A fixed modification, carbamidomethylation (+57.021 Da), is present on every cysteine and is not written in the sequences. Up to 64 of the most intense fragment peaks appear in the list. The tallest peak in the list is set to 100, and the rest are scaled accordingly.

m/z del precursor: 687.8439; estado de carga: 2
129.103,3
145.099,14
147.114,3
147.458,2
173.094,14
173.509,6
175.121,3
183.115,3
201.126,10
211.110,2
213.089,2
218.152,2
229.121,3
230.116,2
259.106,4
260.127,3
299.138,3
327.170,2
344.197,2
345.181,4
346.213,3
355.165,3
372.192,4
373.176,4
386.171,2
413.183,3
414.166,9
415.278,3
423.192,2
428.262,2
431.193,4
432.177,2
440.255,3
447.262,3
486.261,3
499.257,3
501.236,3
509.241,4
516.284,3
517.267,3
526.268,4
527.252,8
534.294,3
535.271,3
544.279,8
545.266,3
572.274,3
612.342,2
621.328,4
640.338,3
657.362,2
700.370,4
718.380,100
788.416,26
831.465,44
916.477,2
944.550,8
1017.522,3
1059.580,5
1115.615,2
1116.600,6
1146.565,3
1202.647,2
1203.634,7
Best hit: EVETQPGVLCSR
Est. probability: 80%
Competing matches: anything else (confidence 20%)
What each peak is: 788.416 -> y7, 201.126 -> a2, 229.121 -> b2, 1017.522 -> y9, 1146.565 -> y10, 535.271 -> y4, 175.121 -> y1, 916.477 -> y8, 211.110 -> b2-H2O

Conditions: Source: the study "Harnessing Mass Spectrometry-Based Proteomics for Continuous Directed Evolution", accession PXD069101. The biological source of the sample is Saccharomyces cerevisiae. Yeast OrthoRep populations carrying the Arabidopsis methionine synthases AtMS1 or AtMS2 were continuously evolved under rising selenomethionine in methionine-free medium. Label-free untargeted proteomics compared evolved with unevolved (starter) populations of each enzyme to assess target enzyme abundance and host methionine metabolic adaptation. Sample conditions: method: nano C18 LC, Orbitrap Fusion DDA, label-free. Proteins were digested with trypsin. Peptides were fragmented with HCD.